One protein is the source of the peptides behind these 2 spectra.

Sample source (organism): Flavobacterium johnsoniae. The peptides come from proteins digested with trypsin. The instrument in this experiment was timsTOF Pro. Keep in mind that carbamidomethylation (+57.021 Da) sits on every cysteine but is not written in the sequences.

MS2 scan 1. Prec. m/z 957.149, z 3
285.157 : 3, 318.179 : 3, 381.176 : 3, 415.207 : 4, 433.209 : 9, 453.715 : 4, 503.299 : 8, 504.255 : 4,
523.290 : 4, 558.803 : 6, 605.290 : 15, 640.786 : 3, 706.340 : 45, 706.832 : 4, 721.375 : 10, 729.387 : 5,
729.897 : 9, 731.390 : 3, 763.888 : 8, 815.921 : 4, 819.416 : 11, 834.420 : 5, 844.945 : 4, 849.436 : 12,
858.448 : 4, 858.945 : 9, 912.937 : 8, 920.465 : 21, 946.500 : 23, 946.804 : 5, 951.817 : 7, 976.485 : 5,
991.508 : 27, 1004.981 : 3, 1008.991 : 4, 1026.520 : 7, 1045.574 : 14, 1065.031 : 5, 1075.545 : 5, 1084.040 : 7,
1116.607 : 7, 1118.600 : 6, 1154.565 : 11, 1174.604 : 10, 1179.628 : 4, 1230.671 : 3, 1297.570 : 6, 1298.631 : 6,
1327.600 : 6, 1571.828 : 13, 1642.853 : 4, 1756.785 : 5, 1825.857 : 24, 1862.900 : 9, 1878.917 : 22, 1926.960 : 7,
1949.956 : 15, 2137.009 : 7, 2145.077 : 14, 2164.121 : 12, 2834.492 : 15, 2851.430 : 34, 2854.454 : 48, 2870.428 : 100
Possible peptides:
  KFNLSNEIVANGGLNGSYATITTADGNK [99%]
Fragment matches: 318.179 y3 +GNK, 433.209 y4 +D, 605.290 y6 +TA, 706.340 y7 +T, 819.416 y8 +I, 920.465 y9 +T, 991.508 y10 +A, 1154.565 y11 +Y, 1298.631 y13 +GS, 706.832 y14++ +N, 912.937 y19++, 503.299 b4, 946.500 b8, 1045.574 b9 +V, 523.290 b9++, 1116.607 b10 +A, 558.803 b10++, 1230.671 b11 +N, 729.387 b14++ +GGL, 1571.828 b15 +N, 858.448 b17++ +GS, 1878.917 b18 +Y, 1949.956 b19 +A, 2164.121 b21 +TI, 849.436 b17-H2O++, 1174.604 b23-H2O++, 285.157 int(VAN)

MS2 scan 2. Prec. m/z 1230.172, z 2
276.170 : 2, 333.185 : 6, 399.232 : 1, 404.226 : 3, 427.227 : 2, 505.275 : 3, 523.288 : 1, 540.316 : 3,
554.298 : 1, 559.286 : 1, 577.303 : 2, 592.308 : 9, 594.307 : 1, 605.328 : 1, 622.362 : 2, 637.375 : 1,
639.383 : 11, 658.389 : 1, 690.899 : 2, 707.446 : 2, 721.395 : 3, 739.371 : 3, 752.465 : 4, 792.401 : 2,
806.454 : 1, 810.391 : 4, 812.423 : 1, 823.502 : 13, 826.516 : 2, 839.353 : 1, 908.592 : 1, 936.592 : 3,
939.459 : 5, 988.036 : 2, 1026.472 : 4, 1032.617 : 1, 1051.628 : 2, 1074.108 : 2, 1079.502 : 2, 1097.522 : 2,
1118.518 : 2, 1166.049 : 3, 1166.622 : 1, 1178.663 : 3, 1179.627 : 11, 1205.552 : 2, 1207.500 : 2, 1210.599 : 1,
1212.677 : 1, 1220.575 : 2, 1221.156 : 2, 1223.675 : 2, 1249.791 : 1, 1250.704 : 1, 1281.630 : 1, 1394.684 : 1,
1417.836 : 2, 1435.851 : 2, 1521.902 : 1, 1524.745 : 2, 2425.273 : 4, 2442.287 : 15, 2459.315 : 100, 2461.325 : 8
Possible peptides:
  NAQLLVLAINQALASEAFSTAGTR [99%]
Fragment matches: 276.170 y2 +TR, 333.185 y3 +G, 404.226 y4 +A, 505.275 y5 +T, 592.308 y6 +S, 739.371 y7 +F, 939.459 y9 +EA, 1026.472 y10 +S, 1097.522 y11 +A, 1210.599 y12 +L, 1281.630 y13 +A, 427.227 b4, 540.316 b5 +L, 639.383 b6 +V, 752.465 b7 +L, 823.502 b8 +A, 936.592 b9 +I, 792.401 y8-H2O, 1079.502 y11-H2O, 810.391 y16-NH3++, 523.288 b5-NH3, 622.362 b6-NH3, 1032.617 b10-H2O, 399.232 a4, 908.592 a9, 1221.156 precursor-H2O++, 2459.315 precursor

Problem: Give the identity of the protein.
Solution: Quinol:cytochrome c oxidoreductase iron-sulfur protein (SAMN05444388_101280, A0A1M5G6W1).

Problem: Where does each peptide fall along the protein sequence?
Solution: NAQLLVLAINQALASEAFSTAGTR (356-379), KFNLSNEIVANGGLNGSYATITTADGNK (600-627).

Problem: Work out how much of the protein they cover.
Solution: 5% of the protein: 52 of 1019 residues.